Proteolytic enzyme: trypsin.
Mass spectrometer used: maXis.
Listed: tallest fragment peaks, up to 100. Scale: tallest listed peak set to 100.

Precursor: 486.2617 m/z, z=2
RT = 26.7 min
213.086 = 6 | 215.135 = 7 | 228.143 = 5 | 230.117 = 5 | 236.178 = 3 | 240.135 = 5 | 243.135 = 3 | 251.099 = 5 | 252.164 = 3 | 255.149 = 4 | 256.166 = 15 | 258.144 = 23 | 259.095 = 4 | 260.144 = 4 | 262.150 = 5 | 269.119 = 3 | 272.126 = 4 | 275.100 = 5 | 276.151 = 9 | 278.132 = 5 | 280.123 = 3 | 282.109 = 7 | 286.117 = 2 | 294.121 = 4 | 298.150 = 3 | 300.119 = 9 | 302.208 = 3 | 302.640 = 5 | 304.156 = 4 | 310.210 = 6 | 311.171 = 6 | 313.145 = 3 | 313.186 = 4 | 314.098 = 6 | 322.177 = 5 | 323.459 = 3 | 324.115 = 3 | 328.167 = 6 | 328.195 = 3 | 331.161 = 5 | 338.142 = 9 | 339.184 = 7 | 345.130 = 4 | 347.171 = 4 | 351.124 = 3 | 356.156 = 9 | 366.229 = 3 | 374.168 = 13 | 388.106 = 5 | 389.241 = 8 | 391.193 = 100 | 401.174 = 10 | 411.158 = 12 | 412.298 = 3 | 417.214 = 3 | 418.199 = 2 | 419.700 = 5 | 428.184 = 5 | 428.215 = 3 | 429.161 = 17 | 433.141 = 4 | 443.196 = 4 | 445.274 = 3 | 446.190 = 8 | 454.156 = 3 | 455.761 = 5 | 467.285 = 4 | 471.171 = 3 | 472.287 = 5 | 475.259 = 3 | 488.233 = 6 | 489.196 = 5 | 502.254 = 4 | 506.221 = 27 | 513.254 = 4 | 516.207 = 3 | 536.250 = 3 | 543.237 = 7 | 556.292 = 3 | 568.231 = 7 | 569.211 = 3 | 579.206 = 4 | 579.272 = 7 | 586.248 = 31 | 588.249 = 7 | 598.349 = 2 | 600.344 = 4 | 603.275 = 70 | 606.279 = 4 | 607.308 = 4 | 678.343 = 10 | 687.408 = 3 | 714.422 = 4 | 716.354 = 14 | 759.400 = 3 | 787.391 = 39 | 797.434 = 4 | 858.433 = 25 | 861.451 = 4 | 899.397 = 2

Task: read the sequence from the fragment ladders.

The precursor sits at m/z 486.2617 with charge 2+, so the neutral mass is 970.509 Da.

For the y series, read from the C-terminus and start from water plus a proton (19.018):
y2 304.156: +285.138 = maybe E + R, or V + W; order not shown
y3 391.193: +87.037 = S
y4 506.221: +115.028 = D
y5 603.275: +97.054 = P
y6 716.354: +113.079 = L/I
y7 787.391: +71.037 = A
y8 858.433: +71.042 = A
Last y ion to whole peptide (MH+): 113.08 = L/I

Reading, N- to C-terminus: LAALPDS(285.138 Da) (unresolved stretches are given as masses). Read L as L or I.

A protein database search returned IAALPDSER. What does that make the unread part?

285.138 Da is ER, whose residues add up to 285.144.
The whole peptide comes to 970.508 Da, against 970.509 measured.

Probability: 99%
Ions assigned: 304.156 [y2], 391.193 [y3], 506.221 [y4], 603.275 [y5], 716.354 [y6], 787.391 [y7], 858.433 [y8], 256.166 [b3], 374.168 [y3-NH3], 489.196 [y4-NH3], 586.248 [y5-NH3], 213.086 [int PD], 282.109 [int PDS-H2O], 300.119 [int PDS], 429.161 [int PDSE]